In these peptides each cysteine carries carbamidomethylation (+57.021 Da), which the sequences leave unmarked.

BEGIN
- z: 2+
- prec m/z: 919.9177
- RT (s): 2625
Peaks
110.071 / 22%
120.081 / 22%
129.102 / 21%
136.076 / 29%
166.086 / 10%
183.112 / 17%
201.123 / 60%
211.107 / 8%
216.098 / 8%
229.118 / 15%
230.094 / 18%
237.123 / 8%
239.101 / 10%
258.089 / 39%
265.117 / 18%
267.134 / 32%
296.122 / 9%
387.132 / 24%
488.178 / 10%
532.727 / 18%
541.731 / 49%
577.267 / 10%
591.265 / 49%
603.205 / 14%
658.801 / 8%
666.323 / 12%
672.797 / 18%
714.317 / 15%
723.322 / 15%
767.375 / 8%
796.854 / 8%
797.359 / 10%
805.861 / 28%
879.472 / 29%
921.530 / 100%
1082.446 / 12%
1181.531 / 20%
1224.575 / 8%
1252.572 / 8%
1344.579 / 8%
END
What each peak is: y1 +F at 166.086; y2 +T at 267.134; y5 +HVY at 666.323; y6 +T at 767.375; y13^2 at 805.861; b2 +EV at 229.118; y13-18^2 at 796.854; b2-18 at 211.107; a2 at 201.123; internal PCE at 387.132; internal PCET at 488.178; internal PCETD at 603.205; immonium H at 110.071; immonium F at 120.081; immonium Y at 136.076; y13-18^2 isotope at 797.359
Likeliest peptide: EVPCETDQLTHVYTF
Match confidence: probable
Calculated monoisotopic mass: 1837.8193 Da | Mass error: +0.9 ppm | Matched intensity: 38% | Cleavages seen: 5 of 14 | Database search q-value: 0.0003 | Measured neutral mass: 1837.821 Da | Cleavage: one end was not made by the enzyme

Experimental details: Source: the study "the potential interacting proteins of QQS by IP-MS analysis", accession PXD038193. Material from Arabidopsis thaliana was analysed. Sample conditions: material: anthers; time: flower stage 12-15; genotype: wild type; extract: anti-FLAG immunoprecipitation. The peptides come from proteins digested with trypsin. Instrument: LTQ (fragmentation by HCD).